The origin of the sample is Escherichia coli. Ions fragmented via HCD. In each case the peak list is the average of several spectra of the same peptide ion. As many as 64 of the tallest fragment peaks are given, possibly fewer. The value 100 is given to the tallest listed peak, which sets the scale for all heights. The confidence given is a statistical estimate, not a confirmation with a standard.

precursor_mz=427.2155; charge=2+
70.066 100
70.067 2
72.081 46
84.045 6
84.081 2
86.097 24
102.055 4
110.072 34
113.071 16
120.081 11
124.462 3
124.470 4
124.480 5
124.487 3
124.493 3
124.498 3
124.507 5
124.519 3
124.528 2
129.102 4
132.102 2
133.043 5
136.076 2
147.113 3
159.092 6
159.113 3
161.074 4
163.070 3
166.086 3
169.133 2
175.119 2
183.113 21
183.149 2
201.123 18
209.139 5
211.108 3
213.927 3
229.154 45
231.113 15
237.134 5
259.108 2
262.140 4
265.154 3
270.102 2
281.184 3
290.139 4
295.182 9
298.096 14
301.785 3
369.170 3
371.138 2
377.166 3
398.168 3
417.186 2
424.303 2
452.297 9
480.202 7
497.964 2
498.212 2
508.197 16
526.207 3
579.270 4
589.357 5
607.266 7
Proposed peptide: EVC(+57.02)HVPL
Confidence in the match: 0.99
Formula: C37H60N10O11S
Calculated mass: 852.4164 Da
Share of listed intensity explained: 63%
Bond coverage: 3 of 6
Residues the ladder does not order: E1-H4
Interpreted peaks: y1 +L 132.102 | y2 +P 229.154 | b4 526.207 | b2-H2O 211.108 | b3-H2O 371.138 | b4-H2O 508.197 | b5-H2O 607.266 | a1 102.055 | a2 201.123 | a4 498.212 | internal-HV-CO 209.139 | internal-HV 237.134 | internal-C(+57.02)H-CO 270.102 | internal-C(+57.02)H 298.096 | immonium P 70.066 | immonium V 72.081 | immonium E-H2O 84.045 | immonium L/I 86.097 | immonium H 110.072 | immonium C(cam) 133.043